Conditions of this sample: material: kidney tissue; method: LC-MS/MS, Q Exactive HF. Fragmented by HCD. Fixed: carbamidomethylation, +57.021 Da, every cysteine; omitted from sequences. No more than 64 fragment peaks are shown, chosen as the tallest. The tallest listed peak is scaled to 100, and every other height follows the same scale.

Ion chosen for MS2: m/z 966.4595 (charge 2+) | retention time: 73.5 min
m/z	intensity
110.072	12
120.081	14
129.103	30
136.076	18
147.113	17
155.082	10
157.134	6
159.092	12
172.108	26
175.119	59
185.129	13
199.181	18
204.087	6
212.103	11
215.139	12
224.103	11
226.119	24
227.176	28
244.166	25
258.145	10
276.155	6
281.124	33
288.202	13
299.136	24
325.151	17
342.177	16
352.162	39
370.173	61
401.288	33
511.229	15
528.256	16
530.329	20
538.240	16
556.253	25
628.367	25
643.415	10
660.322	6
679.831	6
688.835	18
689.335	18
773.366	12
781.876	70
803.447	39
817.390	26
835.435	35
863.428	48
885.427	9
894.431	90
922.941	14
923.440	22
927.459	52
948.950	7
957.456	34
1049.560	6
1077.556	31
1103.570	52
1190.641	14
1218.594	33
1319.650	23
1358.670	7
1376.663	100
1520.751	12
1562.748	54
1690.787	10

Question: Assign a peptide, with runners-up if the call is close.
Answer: SGPGAWGTDHYCLELLR (confident)

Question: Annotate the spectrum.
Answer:
175.12  y(1) +R
288.20  y(2) +L
401.29  y(3) +L
530.33  y(4) +E
643.42  y(5) +L
803.45  y(6) +C
1103.57  y(8) +HY
1218.59  y(9) +D
1319.65  y(10) +T
660.32  y(10)++
1376.66  y(11) +G
688.84  y(11)++
1562.75  y(12) +W
781.88  y(12)++
817.39  y(13)++ +A
1690.79  y(14) +G
894.43  y(15)++ +P
922.94  y(16)++ +G
299.14  b(4)
370.17  b(5) +A
556.25  b(6) +W
679.83  y(11)-H2O++
773.37  y(12)-NH3++
885.43  y(15)-H2O++
224.10  b(3)-H2O
281.12  b(4)-H2O
352.16  b(5)-H2O
538.24  b(6)-H2O
342.18  a(5)
528.26  a(6)
957.46  parent-H2O++
155.08  int GP
199.18  int LL-CO
212.10  int GPG
226.12  int PGA
227.18  int LL
110.07  imm(H)
136.08  imm(Y)
159.09  imm(W)
689.34  y(11)++ isotope
923.44  y(16)++ isotope

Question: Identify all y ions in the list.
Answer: y1, y2, y3, y4, y5, y6, y8, y9, y10, y11, y12, y13, y14, y15 and y16.